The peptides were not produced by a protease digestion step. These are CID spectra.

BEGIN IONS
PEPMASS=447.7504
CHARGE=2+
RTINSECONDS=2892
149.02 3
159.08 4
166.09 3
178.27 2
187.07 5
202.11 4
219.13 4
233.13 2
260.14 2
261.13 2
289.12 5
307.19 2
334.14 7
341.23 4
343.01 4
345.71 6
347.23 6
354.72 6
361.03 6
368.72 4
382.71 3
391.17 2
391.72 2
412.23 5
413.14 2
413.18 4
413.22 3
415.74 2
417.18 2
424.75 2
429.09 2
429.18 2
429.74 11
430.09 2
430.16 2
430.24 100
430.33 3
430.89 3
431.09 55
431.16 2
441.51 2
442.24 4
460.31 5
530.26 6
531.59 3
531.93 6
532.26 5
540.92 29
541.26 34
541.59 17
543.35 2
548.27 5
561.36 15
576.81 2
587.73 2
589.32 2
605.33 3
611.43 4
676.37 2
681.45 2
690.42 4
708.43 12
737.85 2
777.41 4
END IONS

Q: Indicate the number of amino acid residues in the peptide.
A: The peptide is 8 residues long.

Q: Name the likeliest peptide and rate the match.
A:
1. DAFTIKTV [0.99]

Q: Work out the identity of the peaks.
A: [(159.08, "a2"), (187.07, "b2"), (219.13, "y2"), (334.14, "b3"), (345.71, "y6-H2O++"), (347.23, "y3"), (354.72, "y6++"), (417.18, "b4-H2O"), (460.31, "y4"), (530.26, "b5-H2O"), (543.35, "y5-H2O"), (548.27, "b5"), (561.36, "y5"), (676.37, "b6"), (690.42, "y6-H2O"), (708.43, "y6"), (777.41, "b7")]

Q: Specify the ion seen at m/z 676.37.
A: m/z 676.37 is assigned as b6, that is, the first 6 residues (DAFTIK), charge 1+.